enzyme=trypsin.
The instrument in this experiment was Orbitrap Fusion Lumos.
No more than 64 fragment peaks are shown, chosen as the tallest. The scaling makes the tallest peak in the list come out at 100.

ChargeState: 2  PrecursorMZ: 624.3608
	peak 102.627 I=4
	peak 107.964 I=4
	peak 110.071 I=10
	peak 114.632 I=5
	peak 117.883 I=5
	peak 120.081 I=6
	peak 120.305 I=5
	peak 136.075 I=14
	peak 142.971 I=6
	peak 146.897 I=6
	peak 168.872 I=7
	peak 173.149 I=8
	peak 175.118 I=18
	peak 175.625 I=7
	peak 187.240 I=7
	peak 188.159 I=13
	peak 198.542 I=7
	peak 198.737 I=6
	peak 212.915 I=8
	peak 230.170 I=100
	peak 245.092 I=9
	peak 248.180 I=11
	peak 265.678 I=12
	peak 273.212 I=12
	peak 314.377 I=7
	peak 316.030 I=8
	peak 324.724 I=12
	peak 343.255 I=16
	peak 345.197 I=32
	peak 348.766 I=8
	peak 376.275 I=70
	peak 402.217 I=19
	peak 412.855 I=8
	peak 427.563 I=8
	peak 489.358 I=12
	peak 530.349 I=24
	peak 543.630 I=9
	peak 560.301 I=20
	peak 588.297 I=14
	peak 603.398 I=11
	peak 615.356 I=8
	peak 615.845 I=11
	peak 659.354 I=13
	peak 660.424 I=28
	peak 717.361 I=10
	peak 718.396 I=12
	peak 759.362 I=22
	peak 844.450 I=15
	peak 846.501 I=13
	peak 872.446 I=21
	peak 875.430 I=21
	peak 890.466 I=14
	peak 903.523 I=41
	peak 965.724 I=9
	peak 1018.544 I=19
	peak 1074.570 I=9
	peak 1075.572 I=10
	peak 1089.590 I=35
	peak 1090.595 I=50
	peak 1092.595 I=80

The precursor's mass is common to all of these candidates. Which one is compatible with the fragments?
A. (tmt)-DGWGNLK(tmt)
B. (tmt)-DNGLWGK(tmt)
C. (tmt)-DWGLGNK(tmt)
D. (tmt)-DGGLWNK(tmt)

A, namely (tmt)-DGWGNLK(tmt).

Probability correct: 99%
Peak annotations: [(230.170, "intact tag"), (345.197, "b_1+"), (376.275, "y_1+"), (402.217, "b_2+"), (489.358, "y_2+"), (560.301, "a_3+"), (588.297, "b_3+"), (603.398, "y_3+"), (615.356, "p-H2O++"), (615.845, "p-NH3++"), (660.424, "y_4+"), (759.362, "b_5+"), (844.450, "a_6+"), (846.501, "y_5+"), (872.446, "b_6+"), (903.523, "y_6+")]